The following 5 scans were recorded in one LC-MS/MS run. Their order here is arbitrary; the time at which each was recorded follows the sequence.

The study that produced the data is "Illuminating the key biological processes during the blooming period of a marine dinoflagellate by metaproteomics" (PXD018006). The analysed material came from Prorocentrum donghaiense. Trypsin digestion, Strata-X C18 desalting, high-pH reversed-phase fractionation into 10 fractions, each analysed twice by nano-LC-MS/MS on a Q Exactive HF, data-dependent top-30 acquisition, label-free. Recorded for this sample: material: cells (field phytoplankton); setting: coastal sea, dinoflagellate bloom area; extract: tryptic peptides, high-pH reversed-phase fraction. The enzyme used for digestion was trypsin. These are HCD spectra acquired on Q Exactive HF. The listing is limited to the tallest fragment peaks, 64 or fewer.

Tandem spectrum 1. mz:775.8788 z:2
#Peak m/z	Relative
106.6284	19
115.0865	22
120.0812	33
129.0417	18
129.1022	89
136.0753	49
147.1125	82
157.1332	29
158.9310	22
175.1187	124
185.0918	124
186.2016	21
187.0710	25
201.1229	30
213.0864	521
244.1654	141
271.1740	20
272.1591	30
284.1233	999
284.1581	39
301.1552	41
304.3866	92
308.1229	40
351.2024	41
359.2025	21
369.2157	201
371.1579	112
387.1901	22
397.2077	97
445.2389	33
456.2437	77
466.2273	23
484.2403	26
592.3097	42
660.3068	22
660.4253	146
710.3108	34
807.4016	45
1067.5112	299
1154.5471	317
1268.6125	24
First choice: PDAISPYSQFSNPK
ID confidence: firm
Identified fragments:
ion	m/z
imm F	120.0812
y1-H2O	129.1022
imm Y	136.0753
y1	147.1125
a2	185.0918
int. DA	187.0710
int. IS	201.1229
b2	213.0864
y2	244.1654
int. AIS	272.1591
b3	284.1233
a4	369.2157
int. DAIS	387.1901
b4	397.2077
y4	445.2389
a5	456.2437
b5-H2O	466.2273
b5	484.2403
y5	592.3097
int. PYSQFS	710.3108
y7	807.4016
y9	1067.5112
y10	1154.5471
Elution time: 30.4 minutes

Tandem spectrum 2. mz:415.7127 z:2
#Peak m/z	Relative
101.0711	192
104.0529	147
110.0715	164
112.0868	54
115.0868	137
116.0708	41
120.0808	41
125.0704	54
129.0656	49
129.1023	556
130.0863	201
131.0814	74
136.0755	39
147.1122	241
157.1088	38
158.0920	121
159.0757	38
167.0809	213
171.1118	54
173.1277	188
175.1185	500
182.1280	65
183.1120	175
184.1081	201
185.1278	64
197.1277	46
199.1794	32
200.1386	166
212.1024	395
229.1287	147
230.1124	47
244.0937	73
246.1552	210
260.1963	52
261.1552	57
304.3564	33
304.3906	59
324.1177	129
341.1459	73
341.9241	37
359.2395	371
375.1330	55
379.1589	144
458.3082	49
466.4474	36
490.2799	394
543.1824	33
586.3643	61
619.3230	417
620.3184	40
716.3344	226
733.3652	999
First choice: PNEMIAR
ID confidence: firm
Identified fragments:
ion	m/z
imm M	104.0529
imm R-NH3	112.0868
y1-H2O	157.1088
y1-NH3	158.0920
y1	175.1185
a2	184.1081
int. IA	185.1278
b2	212.1024
y2-NH3	229.1287
int. NE	244.0937
y2	246.1552
b3-NH3	324.1177
b3	341.1459
y3	359.2395
int. NEM	375.1330
y4	490.2799
y5	619.3230
y6-NH3	716.3344
y6	733.3652
Elution time: 16.5 minutes

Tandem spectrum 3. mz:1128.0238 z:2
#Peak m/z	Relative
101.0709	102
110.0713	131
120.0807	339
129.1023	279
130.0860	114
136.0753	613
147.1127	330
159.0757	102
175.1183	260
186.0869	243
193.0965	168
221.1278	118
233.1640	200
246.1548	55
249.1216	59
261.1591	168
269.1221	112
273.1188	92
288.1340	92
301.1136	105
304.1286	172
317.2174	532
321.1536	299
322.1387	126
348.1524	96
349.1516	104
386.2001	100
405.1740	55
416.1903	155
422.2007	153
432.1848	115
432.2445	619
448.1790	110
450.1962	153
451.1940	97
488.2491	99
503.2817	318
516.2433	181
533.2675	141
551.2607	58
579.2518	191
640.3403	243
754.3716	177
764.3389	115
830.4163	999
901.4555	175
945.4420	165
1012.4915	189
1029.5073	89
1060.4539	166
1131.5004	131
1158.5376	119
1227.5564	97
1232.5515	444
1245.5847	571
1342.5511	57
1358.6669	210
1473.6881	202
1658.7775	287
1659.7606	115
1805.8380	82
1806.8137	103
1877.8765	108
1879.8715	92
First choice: GAGYTFGQDISEQFNHAN[Deamidated]GLK
ID confidence: firm
Identified fragments:
ion	m/z
a2	101.0709
imm H	110.0713
imm F	120.0807
y1-H2O	129.1023
y1-NH3	130.0860
imm Y	136.0753
y1	147.1127
b3	186.0869
int. TF-CO	221.1278
int. TF	249.1216
int. GQD	301.1136
int. GYT-H2O	304.1286
y3	317.2174
a4	321.1536
int. GYT	322.1387
b4	349.1516
int. EQF	405.1740
a5	422.2007
b5-H2O	432.1848
y4	432.2445
int. FGQD	448.1790
b5	450.1962
y5	503.2817
b6-H2O	579.2518
y6	640.3403
b8-H2O	764.3389
y8	901.4555
y17-NH3 2+	945.4420
y9-NH3	1012.4915
y9	1029.5073
y11	1245.5847
y12	1358.6669
y13	1473.6881
y15	1658.7775
y16	1805.8380
Elution time: 38.5 minutes

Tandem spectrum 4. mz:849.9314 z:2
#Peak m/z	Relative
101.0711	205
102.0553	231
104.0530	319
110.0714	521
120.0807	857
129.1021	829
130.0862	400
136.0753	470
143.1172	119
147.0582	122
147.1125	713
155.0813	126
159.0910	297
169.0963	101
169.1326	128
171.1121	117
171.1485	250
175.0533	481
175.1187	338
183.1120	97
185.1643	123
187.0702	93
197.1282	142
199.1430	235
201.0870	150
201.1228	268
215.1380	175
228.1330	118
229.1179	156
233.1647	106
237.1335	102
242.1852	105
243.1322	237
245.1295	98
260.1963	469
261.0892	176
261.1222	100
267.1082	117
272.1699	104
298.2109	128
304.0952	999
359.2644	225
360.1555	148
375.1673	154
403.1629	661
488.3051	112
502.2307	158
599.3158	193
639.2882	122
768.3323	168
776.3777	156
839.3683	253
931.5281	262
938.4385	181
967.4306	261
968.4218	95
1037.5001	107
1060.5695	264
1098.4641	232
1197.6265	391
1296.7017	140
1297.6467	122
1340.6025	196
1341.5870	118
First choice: [Carbamyl]-MEVVHEAQMLEVLK
ID confidence: good
Identified fragments:
ion	m/z
imm Q	101.0711
imm E	102.0553
imm M	104.0530
imm H	110.0714
y1-H2O	129.1021
y1-NH3	130.0862
a1	147.0582
y1	147.1125
int. VV-CO	171.1485
b1	175.0533
int. VV	199.1430
int. EA	201.0870
int. EV-CO	201.1228
int. LE-CO	215.1380
int. EV	229.1179
int. VH	237.1335
y2-H2O	242.1852
int. LE	243.1322
int. ML	245.1295
y2	260.1963
int. HE	267.1082
b2	304.0952
y3	359.2644
a3	375.1673
b3	403.1629
y4	488.3051
b4	502.2307
y10 2+	599.3158
b5	639.2882
b6	768.3323
b7	839.3683
y8	931.5281
b8	967.4306
y9	1060.5695
b9	1098.4641
y10	1197.6265
y11	1296.7017
b11	1340.6025
Elution time: 52.1 minutes

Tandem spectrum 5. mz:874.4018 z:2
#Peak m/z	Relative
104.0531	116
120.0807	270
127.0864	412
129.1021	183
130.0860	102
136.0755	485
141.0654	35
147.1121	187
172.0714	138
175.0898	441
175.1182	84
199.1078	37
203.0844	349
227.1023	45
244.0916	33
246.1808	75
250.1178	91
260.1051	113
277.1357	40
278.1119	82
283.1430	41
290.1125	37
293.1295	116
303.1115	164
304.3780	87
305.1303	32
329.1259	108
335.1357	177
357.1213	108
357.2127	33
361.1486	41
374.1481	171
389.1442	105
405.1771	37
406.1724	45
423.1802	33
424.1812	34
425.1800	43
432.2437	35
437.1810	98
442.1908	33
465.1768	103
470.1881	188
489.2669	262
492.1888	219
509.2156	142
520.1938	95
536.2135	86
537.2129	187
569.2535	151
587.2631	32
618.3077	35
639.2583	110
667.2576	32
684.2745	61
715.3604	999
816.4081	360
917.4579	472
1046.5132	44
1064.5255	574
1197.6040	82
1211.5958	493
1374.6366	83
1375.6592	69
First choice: AMGNYFFTTPEGGEVK
ID confidence: firm
Identified fragments:
ion	m/z
imm M	104.0531
imm F	120.0807
y1-H2O	129.1021
y1-NH3	130.0860
imm Y	136.0755
y1	147.1121
int. GN	172.0714
a2	175.0898
int. TP	199.1078
b2	203.0844
int. PE	227.1023
int. EGG	244.0916
y2	246.1808
int. NY-CO	250.1178
b3	260.1051
int. NY	278.1119
int. MGN	303.1115
int. GNY	335.1357
b4-NH3	357.1213
y3-H2O	357.2127
b4	374.1481
int. NYF	425.1800
y4	432.2437
int. PEGGE	470.1881
y5	489.2669
a5	509.2156
b5	537.2129
int. PEGGEV	569.2535
y6	618.3077
b6-NH3	667.2576
b6	684.2745
y7	715.3604
y8	816.4081
y9	917.4579
y10-H2O	1046.5132
y10	1064.5255
y11	1211.5958
y12	1374.6366
Elution time: 38.5 minutes